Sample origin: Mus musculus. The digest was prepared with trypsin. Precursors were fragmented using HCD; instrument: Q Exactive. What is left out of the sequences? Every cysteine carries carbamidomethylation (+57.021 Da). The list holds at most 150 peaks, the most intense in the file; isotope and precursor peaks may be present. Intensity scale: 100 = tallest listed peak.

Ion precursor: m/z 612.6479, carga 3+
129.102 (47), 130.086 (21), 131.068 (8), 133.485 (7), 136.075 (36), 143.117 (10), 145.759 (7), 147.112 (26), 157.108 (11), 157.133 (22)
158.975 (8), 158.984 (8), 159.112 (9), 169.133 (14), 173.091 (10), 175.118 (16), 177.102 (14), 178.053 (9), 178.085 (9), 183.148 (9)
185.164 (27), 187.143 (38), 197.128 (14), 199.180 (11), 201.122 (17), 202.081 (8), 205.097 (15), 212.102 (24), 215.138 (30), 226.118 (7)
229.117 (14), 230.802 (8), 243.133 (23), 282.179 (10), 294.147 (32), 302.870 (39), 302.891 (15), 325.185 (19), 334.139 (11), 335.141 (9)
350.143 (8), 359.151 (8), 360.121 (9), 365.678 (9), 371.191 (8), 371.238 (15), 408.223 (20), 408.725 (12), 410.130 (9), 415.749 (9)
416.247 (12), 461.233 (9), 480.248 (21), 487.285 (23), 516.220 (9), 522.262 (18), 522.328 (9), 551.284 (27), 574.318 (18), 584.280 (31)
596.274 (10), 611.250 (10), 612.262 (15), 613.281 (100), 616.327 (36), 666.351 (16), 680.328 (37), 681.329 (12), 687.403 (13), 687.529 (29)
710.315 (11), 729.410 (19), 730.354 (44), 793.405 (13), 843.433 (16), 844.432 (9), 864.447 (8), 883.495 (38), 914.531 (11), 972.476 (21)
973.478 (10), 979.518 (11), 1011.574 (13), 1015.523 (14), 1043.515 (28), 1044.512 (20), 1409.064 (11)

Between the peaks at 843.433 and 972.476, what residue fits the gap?
The distance between the peaks is 129.043, which fits the residue mass of glutamate (E), 129.043.

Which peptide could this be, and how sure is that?
TIRPM(+15.99)DIEAIEASVM(+15.99)K (confidence 99%)

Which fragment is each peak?
147.112 y1 | 294.147 y2 | 480.248 y4 | 551.284 y5 | 680.328 y6 | 793.405 y7 | 864.447 y8 | 215.138 b2 | 371.238 b3 | 730.354 b6 | 365.678 b6^2+ | 843.433 b7 | 972.476 b8 | 1043.515 b9 | 522.262 b9^2+ | 129.102 y1-18 | 130.086 y1-17 | 416.247 y4-64 | 487.285 y5-64 | 616.327 y6-64 | 729.410 y7-64 | 197.128 b2-18 | 666.351 b6-64 | 979.518 b9-64 | 187.143 a2 | 1015.523 a9 | 334.139 internal-SVM(+15.99) | 360.121 internal-PM(+15.99)D | 516.220 internal-RPM(+15.99)D | 681.329 y6 iso1 | 844.432 b7 iso1 | 973.478 b8 iso1 | 1044.512 b9 iso1
Likely also present: IVPNILLEQGK, charge 2, m/z 612.37; its peaks: 461.233 y4 | 574.318 y5 | 687.403 y6 | 914.531 y8 | 1011.574 y9